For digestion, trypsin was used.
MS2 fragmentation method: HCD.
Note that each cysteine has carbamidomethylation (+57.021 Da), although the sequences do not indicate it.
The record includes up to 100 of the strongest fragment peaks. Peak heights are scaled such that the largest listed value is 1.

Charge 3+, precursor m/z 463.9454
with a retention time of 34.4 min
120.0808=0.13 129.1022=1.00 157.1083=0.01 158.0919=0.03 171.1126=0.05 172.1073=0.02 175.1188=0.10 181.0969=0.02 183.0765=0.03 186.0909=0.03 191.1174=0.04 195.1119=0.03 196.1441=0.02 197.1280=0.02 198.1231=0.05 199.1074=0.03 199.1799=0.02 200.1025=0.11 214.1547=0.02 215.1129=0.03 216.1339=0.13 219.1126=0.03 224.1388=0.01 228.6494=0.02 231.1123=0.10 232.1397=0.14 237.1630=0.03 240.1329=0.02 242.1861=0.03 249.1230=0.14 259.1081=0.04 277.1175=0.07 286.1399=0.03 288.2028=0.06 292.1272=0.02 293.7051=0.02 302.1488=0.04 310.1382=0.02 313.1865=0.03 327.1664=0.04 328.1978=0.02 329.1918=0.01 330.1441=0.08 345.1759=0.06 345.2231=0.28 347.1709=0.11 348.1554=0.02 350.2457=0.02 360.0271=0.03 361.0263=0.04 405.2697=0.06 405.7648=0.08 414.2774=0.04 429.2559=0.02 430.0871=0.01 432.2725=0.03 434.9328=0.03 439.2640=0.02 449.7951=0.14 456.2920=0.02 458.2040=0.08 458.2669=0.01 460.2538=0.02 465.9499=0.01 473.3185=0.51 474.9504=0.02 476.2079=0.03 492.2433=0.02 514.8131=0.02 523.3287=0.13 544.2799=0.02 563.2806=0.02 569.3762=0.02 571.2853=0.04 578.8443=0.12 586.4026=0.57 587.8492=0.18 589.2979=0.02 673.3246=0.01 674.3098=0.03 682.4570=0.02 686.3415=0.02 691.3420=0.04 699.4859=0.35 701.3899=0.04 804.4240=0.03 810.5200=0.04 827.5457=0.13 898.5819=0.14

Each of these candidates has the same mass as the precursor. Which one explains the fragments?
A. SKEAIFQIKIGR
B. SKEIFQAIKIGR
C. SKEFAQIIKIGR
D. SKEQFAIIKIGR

Candidate C. b and y ions that find a matching peak: 12 for A, 13 for B, 21 for C and 15 for D.

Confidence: 99%
Ions assigned:
120.08,immonium F
157.11,y1-H2O+
158.09,y1-NH3+
171.11,internal IG
172.11,internal AQ-CO
175.12,y1+
191.12,internal FA-CO
198.12,b2-H2O+
199.11,b2-NH3+
200.10,internal AQ
215.11,y2-NH3+
216.13,b2+
219.11,internal FA
228.65,y4-NH3++
232.14,y2+
237.16,y4++
242.19,internal IK
249.12,internal EF-CO
259.11,internal EF-H2O
277.12,internal EF
293.71,y5++
313.19,internal AQI
327.17,b3-H2O+
328.20,y3-NH3+
330.14,internal EFA-H2O
345.18,b3+
345.22,y3+
347.17,internal FAQ
348.16,internal EFA
350.25,y6++
405.76,y7-NH3++
414.28,y7++
434.93,y11+++
449.80,y8++
456.29,y4-NH3+
458.27,parent-NH3+++
460.25,internal FAQI
473.32,y4+
492.24,b4+
514.81,y9-NH3++
523.33,y9++
563.28,b5+
569.38,y5-NH3+
578.84,y10-H2O++
586.40,y5+
587.85,y10++
673.32,b6-H2O+
674.31,b6-NH3+
682.46,y6-NH3+
691.34,b6+
699.49,y6+
804.42,b7+
810.52,y7-NH3+
827.55,y7+
898.58,y8+